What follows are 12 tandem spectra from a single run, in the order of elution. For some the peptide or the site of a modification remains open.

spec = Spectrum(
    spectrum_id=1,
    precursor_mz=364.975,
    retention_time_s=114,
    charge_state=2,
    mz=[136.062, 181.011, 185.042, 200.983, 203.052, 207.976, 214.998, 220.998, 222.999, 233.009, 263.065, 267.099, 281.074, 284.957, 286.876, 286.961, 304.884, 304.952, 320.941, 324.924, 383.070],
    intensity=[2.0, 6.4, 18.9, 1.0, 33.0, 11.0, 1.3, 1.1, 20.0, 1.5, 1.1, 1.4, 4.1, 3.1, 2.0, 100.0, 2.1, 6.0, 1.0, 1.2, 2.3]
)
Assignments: -
Best candidate: no confident match

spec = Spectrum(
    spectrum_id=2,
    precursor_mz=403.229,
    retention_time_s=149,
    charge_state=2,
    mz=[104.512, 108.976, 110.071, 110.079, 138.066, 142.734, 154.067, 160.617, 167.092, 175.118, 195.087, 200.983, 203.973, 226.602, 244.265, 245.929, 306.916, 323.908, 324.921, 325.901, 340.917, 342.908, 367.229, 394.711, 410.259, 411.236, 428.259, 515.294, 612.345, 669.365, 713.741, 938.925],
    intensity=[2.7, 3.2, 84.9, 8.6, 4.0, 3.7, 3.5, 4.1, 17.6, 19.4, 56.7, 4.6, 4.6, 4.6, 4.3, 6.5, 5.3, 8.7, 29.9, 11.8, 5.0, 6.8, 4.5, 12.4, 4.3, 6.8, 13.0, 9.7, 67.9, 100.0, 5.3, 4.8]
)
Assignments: -
Best candidate: no confident match

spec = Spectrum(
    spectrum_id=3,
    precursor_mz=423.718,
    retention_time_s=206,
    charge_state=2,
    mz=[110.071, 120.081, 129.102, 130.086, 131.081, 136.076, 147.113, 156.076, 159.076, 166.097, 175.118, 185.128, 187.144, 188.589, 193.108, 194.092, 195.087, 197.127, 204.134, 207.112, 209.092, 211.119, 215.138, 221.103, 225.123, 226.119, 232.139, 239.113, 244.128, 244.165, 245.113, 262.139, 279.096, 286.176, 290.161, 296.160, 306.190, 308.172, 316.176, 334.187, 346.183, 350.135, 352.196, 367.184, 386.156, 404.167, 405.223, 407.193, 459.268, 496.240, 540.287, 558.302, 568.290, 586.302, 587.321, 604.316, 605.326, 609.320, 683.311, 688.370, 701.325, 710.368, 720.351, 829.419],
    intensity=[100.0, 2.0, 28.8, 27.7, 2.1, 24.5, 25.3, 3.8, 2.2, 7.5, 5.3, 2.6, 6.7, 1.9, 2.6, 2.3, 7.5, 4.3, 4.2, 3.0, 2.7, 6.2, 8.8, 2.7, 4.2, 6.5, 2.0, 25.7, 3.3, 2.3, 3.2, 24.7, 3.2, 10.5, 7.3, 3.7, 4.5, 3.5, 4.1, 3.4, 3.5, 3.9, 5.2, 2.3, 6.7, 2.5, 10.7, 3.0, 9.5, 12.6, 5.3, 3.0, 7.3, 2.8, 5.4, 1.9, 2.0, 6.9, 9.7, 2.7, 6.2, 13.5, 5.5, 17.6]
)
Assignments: -
Best candidate: not identified

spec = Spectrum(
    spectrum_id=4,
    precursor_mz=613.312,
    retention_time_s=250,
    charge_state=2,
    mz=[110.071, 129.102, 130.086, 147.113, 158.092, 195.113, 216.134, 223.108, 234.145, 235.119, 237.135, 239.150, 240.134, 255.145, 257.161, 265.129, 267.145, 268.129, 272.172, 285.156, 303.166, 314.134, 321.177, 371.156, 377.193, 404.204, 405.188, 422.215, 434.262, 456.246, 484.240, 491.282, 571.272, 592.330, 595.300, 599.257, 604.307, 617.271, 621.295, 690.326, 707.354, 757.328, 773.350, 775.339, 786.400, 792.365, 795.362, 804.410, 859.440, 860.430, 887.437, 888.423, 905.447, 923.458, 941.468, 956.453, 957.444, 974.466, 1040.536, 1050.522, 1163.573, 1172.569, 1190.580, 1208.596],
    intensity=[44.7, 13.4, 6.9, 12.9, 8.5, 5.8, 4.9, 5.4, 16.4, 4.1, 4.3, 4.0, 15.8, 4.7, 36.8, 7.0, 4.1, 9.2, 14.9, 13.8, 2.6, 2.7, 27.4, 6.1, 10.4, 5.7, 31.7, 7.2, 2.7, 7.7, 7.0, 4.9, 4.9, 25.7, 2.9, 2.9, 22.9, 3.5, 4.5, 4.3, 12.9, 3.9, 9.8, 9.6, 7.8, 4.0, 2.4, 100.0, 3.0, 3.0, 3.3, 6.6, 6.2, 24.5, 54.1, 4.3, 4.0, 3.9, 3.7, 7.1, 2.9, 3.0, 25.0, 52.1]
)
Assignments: -
Best candidate: unknown

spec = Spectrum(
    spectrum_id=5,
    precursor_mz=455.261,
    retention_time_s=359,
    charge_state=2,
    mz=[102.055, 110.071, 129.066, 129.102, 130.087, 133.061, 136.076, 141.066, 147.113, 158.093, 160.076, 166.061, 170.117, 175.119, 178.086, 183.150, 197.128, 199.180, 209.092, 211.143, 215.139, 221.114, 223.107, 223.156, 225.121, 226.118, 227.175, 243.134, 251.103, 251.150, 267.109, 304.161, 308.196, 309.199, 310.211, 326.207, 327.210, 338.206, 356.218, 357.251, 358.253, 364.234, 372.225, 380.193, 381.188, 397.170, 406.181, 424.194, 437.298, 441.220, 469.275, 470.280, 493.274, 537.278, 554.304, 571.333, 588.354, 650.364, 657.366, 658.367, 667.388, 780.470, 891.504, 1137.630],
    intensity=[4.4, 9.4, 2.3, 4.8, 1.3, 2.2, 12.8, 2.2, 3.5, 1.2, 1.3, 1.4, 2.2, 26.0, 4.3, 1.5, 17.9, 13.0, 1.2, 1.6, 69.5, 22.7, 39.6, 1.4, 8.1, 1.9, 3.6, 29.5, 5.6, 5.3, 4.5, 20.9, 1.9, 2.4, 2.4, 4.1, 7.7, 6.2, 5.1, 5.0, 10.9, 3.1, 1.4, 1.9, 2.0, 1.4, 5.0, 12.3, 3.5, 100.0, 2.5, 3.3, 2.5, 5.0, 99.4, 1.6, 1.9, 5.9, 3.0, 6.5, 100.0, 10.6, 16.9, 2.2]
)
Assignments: 102.06 (a1+), 110.07 (imm(H)), 158.09 (y1-NH3+), 175.12 (y1+), 199.18 (internal-LL-CO), 215.14 (a2+), 223.16 (internal-IH-CO), 225.12 (b2-H2O+), 227.18 (internal-LL), 243.13 (b2+), 251.15 (internal-IH), 267.11 (internal-HE), 304.16 (y2+), 338.21 (b3-H2O+), 356.22 (b3+), 364.23 (internal-LIH), 380.19 (internal-IHE), 424.19 (y3-NH3+), 441.22 (y3+), 493.27 (internal-LIHE), 537.28 (y4-NH3+), 554.30 (y4+), 588.35 (b5-H2O+), 650.36 (y5-NH3+), 667.39 (y5+), 780.47 (y6+)
Best candidate: ELLIHER
P(correct): 0.95
Chemical formula: C40H68N12O12
Order not fixed by the main ion series: none

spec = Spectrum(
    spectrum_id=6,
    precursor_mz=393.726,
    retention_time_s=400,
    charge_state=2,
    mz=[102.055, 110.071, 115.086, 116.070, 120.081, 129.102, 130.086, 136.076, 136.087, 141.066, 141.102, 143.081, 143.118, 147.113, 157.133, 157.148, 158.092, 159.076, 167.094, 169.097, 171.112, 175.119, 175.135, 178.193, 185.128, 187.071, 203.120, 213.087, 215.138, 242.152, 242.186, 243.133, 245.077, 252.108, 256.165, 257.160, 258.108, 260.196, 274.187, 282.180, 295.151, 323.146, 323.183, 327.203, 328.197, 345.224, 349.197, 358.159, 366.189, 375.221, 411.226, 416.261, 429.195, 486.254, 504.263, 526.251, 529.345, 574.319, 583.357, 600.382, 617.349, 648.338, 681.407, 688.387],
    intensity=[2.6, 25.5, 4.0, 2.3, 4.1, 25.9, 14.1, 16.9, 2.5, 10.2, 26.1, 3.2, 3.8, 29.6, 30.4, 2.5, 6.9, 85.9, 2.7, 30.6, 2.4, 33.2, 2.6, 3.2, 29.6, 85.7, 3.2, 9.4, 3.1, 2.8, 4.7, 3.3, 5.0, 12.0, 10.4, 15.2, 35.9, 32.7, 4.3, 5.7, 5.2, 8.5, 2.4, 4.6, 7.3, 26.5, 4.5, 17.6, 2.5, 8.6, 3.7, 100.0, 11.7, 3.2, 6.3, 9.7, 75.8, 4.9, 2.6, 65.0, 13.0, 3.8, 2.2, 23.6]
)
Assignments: 115.09 (internal-AA-CO), 143.08 (internal-AA), 143.12 (internal-AV-CO), 157.13 (internal-AL-CO), 158.09 (y1-NH3+), 159.08 (a2+), 171.11 (internal-AV), 175.12 (y1+), 185.13 (internal-AL), 187.07 (b2+), 242.15 (internal-AAV), 256.17 (internal-AAL), 257.16 (y2-NH3+), 258.11 (b3+), 274.19 (y2+), 327.20 (internal-AALA), 328.20 (y3-NH3+), 345.22 (y3+), 416.26 (y4+), 529.35 (y5+), 583.36 (y6-NH3+), 600.38 (y6+)
Best candidate: DAALAAVR
P(correct): 0.95
Chemical formula: C33H59N11O11
Order not fixed by the main ion series: D1-A2

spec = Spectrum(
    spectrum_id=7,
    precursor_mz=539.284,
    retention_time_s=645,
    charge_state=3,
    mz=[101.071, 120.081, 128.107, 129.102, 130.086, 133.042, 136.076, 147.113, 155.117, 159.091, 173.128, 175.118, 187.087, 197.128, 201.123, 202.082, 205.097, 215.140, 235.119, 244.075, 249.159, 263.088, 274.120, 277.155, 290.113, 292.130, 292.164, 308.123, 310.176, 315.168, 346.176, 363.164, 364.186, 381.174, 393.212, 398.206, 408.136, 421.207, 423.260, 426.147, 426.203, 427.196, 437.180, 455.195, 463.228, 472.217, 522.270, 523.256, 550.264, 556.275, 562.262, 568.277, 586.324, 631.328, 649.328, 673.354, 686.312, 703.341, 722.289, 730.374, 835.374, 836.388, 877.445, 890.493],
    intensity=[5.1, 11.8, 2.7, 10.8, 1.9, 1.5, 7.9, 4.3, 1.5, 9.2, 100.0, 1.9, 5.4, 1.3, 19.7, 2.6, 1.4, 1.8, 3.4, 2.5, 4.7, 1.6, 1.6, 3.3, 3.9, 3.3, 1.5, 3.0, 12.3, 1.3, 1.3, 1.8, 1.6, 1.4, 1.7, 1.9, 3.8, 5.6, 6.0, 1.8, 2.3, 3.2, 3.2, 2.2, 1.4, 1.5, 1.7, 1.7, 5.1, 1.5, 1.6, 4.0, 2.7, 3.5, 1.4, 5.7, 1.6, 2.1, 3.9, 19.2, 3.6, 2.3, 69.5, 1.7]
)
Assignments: -
Best candidate: unknown

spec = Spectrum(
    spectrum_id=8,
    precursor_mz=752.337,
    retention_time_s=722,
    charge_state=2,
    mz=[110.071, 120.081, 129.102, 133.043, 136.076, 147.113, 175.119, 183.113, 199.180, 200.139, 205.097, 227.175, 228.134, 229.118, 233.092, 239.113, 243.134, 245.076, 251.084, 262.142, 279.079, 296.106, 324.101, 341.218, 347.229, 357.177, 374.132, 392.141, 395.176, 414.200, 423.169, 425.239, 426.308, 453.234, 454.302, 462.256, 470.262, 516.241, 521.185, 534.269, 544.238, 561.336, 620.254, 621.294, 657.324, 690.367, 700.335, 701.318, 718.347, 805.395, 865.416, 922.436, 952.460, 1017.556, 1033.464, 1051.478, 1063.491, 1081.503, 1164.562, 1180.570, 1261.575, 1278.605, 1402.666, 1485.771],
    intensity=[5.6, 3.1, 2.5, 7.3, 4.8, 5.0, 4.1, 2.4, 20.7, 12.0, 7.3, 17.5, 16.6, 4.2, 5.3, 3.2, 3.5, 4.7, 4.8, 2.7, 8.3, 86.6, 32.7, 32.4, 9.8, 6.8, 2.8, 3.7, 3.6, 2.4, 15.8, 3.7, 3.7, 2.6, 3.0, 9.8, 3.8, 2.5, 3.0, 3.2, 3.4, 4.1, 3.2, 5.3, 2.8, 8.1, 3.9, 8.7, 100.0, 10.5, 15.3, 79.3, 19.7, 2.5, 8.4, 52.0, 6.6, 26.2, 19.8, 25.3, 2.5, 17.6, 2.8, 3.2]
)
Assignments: -
Best candidate: no peptide assigned
A peptide near this m/z would explain some peaks: LLNLEGFPSGSQSR (2+), giving 175.12 (y1+), 227.18 (b2+), 341.22 (b3+), 454.30 (b4+), 621.29 (y6+), 718.35 (y7+), 865.42 (y8+), 922.44 (y9+), 1051.48 (y10+), 1164.56 (y11+), 1278.61 (y12+)

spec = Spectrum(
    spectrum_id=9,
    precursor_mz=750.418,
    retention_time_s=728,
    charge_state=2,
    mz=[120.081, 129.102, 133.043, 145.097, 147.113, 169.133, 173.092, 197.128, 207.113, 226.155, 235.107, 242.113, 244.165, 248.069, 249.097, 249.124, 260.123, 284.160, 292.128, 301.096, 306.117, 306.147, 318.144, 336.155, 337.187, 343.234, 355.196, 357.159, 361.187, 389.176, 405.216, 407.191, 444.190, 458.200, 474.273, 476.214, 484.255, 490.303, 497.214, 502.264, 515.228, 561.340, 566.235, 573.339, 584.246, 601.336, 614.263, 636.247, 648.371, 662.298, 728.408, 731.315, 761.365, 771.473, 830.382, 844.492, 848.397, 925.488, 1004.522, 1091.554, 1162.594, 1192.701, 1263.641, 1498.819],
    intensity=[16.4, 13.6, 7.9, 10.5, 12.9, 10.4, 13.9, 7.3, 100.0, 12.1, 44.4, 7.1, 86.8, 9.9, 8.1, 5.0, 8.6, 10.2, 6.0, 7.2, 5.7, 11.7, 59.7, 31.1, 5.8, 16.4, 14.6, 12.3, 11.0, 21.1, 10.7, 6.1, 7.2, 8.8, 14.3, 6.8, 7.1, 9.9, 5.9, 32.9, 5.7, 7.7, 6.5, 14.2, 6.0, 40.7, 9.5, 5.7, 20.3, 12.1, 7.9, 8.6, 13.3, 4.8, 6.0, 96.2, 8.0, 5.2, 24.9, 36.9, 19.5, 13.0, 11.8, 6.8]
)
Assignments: -
Best candidate: not identified

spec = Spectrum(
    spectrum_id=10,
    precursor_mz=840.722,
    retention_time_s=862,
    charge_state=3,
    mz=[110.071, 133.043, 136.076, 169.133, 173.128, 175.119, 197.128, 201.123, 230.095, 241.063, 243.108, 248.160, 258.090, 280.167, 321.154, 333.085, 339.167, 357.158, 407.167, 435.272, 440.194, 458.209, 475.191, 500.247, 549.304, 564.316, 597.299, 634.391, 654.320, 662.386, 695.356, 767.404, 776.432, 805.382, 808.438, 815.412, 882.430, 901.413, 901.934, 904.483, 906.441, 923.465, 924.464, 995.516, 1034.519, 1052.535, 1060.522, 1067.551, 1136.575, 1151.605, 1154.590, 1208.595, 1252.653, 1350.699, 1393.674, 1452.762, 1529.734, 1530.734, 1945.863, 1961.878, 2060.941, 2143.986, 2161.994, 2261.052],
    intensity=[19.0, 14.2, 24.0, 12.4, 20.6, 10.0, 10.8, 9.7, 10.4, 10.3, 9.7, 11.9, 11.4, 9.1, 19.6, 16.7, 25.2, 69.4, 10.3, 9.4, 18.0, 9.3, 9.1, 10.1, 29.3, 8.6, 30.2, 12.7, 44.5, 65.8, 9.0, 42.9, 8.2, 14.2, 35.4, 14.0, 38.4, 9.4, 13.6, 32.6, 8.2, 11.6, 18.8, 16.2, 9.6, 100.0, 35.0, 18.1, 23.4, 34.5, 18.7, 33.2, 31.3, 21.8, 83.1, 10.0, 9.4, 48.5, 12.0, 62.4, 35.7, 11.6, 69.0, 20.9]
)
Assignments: -
Best candidate: no confident match

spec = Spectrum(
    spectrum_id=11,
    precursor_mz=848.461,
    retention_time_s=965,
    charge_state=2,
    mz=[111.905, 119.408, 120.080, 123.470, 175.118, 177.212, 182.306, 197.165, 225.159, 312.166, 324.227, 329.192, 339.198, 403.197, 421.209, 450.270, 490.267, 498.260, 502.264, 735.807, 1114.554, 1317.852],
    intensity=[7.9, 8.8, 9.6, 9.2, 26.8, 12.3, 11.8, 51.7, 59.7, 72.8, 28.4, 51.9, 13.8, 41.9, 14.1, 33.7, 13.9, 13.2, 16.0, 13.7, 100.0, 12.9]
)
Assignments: -
Best candidate: no peptide assigned

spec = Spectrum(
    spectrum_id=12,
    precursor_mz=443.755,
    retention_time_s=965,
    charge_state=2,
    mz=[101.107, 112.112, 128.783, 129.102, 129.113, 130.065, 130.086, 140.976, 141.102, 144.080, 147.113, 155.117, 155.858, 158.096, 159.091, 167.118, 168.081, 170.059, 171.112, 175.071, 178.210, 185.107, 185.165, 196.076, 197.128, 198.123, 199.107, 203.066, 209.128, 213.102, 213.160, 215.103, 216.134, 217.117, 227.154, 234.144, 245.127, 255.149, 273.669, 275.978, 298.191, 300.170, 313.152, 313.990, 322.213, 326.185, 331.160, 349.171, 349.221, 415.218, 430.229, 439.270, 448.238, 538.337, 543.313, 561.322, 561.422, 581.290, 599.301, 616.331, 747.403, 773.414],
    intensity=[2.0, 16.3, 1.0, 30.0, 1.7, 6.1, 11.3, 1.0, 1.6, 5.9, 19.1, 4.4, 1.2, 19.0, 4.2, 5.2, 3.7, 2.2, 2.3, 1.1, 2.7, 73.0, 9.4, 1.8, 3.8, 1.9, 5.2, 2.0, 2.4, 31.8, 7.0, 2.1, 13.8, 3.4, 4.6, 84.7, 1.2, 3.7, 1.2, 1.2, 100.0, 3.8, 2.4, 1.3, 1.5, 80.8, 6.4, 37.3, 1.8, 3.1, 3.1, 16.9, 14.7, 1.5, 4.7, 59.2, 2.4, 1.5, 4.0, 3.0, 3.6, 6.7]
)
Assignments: -
Best candidate: no peptide assigned

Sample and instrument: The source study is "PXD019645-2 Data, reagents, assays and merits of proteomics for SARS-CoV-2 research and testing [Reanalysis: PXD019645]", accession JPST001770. Cell line proteomes, deep-scale with peptide fractionation; LC-MS/MS on an Orbitrap Fusion Lumos; reanalysed with MaxQuant. The peptides come from proteins digested with trypsin. MS instrument: Orbitrap Fusion Lumos.